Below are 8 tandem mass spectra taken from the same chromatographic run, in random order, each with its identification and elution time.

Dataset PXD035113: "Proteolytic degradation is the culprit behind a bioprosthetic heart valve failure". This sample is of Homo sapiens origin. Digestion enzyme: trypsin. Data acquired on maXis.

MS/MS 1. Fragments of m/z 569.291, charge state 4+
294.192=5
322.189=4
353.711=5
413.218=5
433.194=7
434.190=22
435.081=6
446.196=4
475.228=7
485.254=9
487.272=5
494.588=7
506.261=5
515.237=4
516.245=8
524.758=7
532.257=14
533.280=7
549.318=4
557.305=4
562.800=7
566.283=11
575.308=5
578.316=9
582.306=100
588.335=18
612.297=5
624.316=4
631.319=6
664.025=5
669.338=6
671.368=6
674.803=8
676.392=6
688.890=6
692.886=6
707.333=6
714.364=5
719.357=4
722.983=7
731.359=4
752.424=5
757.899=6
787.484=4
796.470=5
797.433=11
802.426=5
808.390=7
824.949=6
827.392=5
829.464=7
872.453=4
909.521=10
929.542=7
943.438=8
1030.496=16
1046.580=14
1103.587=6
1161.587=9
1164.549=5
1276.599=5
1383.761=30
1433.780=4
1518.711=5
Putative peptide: WVM[+15.9949]VPMMSLHHLTIPYFR
P(correct): 98%
Fragment matches:
ion	m/z
y4	582.306
y11	1383.761
b4	532.257
y8	1046.580
y7	909.521
y3	485.254
b3	433.194
y12^2	757.899
b7-CH4SO	827.392
y2	322.189
Elution time: 38.6 minutes

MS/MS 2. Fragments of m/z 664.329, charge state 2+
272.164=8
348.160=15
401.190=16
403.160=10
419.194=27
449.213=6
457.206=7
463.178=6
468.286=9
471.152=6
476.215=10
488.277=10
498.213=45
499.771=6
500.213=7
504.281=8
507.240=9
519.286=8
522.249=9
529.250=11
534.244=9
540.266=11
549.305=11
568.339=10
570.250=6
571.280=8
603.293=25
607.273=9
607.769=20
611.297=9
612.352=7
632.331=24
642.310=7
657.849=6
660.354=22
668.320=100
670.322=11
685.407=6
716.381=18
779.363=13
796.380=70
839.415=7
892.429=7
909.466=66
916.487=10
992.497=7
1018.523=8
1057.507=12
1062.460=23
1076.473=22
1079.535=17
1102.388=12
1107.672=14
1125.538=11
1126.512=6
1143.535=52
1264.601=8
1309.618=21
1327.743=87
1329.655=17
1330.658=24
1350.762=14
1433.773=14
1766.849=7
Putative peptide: AISM[+15.9949]LQGLC[+57.0215]YR
P(correct): 99%
Fragment matches:
ion	m/z
y5	668.320
y6	796.380
y7	909.466
y9	1143.535
y3	498.213
b4	419.194
p-CH4SO^2	632.331
y9-CH4SO	1079.535
b4-H2O	401.190
internal ISM[+15.9949]	348.160
y6-NH3	779.363
y9-H2O	1125.538
internal SM[+15.9949]LQ	476.215
b5-CH4SO	468.286
y4	611.297
b3	272.164
y8-CH4SO	992.497
y7-NH3	892.429
y9-NH3	1126.512
Elution time: 22.1 minutes

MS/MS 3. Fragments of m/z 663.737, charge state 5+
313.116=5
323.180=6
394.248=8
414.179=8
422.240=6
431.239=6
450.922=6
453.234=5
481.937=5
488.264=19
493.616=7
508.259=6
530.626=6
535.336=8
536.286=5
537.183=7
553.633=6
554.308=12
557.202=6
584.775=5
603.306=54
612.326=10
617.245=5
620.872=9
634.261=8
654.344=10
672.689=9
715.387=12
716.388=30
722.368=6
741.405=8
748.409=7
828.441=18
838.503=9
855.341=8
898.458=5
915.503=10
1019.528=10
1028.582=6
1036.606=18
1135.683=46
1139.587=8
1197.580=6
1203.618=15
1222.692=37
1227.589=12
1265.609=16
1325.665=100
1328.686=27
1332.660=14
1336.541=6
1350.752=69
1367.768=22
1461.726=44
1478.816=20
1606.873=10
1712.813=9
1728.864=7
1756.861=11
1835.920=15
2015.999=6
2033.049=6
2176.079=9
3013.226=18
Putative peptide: KGHVLFRPTVSQQQSC[+57.0215]PTC[+57.0215]STSLLNGHFK
P(correct): 99%
Fragment matches:
ion	m/z
b12	1350.752
b10	1135.683
y13	1461.726
b11	1222.692
b13	1478.816
y4	488.264
b9	1036.606
b16-H2O	1835.920
y6	715.387
y8	915.503
b14	1606.873
b7	838.503
b5	535.336
b13^3	493.616
y13-H2O^2	722.368
b12^3	450.922
y3	431.239
b3	323.180
Elution time: 21.3 minutes

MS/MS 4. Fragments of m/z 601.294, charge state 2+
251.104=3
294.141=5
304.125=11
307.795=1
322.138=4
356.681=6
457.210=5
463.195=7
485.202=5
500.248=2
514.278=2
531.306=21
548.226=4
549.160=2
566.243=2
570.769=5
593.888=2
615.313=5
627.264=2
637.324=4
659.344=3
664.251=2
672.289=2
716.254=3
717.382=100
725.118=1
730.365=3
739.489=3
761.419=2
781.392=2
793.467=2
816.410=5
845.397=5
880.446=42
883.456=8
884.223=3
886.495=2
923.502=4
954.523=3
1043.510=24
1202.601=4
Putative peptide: TGYYWGWIR
P(correct): 99%
Fragment matches:
ion	m/z
y5	717.382
y6	880.446
y7	1043.510
y4	531.306
b3-H2O	304.125
a3	294.141
b4	485.202
a4	457.210
b3	322.138
y4-NH3	514.278
Elution time: 33.0 minutes

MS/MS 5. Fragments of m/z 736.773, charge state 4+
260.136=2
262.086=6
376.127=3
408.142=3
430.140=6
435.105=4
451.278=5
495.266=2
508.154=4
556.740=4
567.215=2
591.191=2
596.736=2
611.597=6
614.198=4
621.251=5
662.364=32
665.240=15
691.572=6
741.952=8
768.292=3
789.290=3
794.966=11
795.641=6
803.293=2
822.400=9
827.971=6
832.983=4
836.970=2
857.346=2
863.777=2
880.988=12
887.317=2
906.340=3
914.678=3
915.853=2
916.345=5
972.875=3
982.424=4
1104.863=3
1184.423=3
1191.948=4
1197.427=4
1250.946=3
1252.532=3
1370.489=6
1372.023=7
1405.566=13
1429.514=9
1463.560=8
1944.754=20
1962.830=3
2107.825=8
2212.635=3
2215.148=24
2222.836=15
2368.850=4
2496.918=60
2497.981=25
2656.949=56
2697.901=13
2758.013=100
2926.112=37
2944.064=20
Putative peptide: DATC[+57.0215]NC[+57.0215]DYNC[+57.0215]QHYMEC[+57.0215]C[+57.0215]PDFKR
P(correct): 99%
Fragment matches:
ion	m/z
y20	2758.013
y18	2496.918
y19	2656.949
y5	662.364
y14	1944.754
p	2944.064
y16	2222.836
y10	1405.566
y17^3	794.966
y6	822.400
y15	2107.825
internal TC[+57.0215]	262.086
y20-H2O^2	1370.489
b4-H2O	430.140
y7	982.424
y17^2	1191.948
y18^3	832.983
y14^2	972.875
internal TC[+57.0215]N	376.127
y13^2	915.853
Elution time: 18.3 minutes

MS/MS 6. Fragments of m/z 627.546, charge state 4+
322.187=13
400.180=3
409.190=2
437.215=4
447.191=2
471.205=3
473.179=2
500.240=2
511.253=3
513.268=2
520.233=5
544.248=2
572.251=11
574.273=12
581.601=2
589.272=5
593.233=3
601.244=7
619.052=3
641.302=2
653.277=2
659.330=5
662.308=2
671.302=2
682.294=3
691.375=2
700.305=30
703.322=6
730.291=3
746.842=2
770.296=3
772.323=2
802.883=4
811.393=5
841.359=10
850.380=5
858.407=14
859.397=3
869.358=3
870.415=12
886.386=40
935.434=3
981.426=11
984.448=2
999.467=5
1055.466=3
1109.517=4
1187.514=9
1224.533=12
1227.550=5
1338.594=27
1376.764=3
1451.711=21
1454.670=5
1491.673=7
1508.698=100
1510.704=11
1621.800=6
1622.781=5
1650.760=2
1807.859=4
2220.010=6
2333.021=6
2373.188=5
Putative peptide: VGHDYQWIGLNDKMFEHDFR
P(correct): 99%
Fragment matches:
ion	m/z
y12	1508.698
b7	886.386
b6	700.305
y10	1338.594
y2	322.187
y4	574.273
y9	1224.533
y7	981.426
b5	572.251
y12-NH3	1491.673
y5	703.322
y13	1621.800
b19	2333.021
y6	850.380
b8	999.467
b9-NH3^2	520.233
y13^2	811.393
y8	1109.517
y13-NH3^2	802.883
y3	437.215
y14	1807.859
internal GLND	400.180
internal DYQW	593.233
b7-NH3	869.358
b6-H2O	682.294
b8^2	500.240
a5	544.248
b4	409.190
internal GHDY	473.179
Elution time: 30.5 minutes

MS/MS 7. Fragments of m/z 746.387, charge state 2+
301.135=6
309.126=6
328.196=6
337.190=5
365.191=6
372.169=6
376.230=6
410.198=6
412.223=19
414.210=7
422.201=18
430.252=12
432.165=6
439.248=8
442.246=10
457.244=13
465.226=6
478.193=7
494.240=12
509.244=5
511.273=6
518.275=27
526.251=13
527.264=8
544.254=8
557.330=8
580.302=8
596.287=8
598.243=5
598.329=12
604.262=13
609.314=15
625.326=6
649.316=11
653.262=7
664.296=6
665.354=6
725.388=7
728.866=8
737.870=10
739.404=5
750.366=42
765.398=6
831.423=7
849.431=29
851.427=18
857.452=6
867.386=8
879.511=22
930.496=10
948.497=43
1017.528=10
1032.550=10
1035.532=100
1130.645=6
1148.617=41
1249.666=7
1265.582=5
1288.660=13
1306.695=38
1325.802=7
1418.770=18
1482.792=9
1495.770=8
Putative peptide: GQGTLSVVTMYHAK
P(correct): 99%
Fragment matches:
ion	m/z
y9	1035.532
y8	948.497
y6	750.366
y10	1148.617
y12	1306.695
y7	849.431
y4	518.275
b5	457.244
y5	649.316
y9-H2O	1017.528
y8-H2O	930.496
p-NH3^2	737.870
y11	1249.666
y7-H2O	831.423
b8-NH3	725.388
internal YHA	372.169
Elution time: 21.3 minutes

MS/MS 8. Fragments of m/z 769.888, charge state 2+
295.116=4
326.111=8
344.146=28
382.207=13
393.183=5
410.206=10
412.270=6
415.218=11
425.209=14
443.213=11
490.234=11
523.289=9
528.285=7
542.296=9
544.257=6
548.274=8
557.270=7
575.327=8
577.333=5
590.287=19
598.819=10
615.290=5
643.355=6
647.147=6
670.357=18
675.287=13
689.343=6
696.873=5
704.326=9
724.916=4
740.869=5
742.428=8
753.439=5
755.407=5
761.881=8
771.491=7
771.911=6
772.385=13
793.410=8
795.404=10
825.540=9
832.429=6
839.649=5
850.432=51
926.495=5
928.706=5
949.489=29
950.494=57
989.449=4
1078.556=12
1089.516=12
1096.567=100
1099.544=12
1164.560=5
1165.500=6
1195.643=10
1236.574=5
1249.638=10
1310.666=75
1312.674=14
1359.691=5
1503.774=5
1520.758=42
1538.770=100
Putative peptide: EVDVFVSMGYHKK
P(correct): 99%
Fragment matches:
ion	m/z
y9	1096.567
p	1538.770
y11	1310.666
y7	850.432
y8	949.489
b3	344.146
b5	590.287
b4-H2O	425.209
y6^2	382.207
y9-H2O	1078.556
a4	415.218
b4	443.213
y10	1195.643
y4	575.327
y7-H2O	832.429
b6	689.343
y3	412.270
Elution time: 20.5 minutes